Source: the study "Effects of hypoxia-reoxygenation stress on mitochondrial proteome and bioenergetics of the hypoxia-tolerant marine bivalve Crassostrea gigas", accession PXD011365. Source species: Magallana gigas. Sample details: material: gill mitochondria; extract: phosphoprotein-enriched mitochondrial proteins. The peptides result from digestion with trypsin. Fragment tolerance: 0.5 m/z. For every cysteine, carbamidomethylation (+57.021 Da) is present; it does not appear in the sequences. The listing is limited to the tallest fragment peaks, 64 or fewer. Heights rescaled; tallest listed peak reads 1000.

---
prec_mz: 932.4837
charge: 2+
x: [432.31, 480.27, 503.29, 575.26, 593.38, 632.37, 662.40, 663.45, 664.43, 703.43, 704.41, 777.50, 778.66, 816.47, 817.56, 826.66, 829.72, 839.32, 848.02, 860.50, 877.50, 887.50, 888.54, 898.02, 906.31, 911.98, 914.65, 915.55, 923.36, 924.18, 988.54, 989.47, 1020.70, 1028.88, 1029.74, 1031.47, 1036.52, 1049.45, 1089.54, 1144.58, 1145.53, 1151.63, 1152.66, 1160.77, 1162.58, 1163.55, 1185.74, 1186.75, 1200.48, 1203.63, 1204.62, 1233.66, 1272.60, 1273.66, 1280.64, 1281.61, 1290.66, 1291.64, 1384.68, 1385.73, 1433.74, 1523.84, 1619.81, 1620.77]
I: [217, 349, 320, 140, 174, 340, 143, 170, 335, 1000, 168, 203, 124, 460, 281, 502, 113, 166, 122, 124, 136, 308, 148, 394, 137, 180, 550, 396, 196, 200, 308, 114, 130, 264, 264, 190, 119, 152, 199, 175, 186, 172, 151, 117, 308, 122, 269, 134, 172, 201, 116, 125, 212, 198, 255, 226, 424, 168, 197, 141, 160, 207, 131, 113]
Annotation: 480.27: y4 | 593.38: y5 | 664.43: y6 | 777.50: y7 | 778.66: y7+i | 826.66: y15(2+) | 988.54: b9 | 989.47: b9+i | 1036.52: y9 | 1151.63: y10 | 1152.66: y10+i | 1280.64: y11 | 1281.61: y11+i | 1384.68: b13 | 1385.73: b13+i | 1523.84: y14
Rank 1: LVQSGVEDCVLALGFEK, probability 99%
Bond coverage: 10 of 16
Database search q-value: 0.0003